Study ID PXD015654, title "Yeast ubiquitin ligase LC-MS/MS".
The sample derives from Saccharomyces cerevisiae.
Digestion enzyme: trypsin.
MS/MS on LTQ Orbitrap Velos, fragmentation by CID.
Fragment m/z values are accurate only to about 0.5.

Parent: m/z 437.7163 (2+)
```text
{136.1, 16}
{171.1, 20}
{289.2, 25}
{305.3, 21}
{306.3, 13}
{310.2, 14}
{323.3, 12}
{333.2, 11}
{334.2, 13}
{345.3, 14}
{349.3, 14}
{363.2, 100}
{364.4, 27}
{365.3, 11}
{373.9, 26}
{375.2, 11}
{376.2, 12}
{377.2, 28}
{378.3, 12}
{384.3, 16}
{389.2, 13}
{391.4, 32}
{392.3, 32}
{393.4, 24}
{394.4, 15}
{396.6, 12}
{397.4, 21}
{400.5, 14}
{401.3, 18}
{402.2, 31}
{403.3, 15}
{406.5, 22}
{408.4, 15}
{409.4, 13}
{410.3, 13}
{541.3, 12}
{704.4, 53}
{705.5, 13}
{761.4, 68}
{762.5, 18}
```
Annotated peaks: 541.3 -> y5, 704.4 -> y6 +Y, 761.4 -> y7 +G, 171.1 -> b2 +IG, 334.2 -> b3 +Y, 136.1 -> immonium Y, 705.5 -> y6 iso1, 762.5 -> y7 iso1
Ranking:
1. IGYDDSAK[+6.0201] - 0.50
Precursor neutral mass: 873.418 Da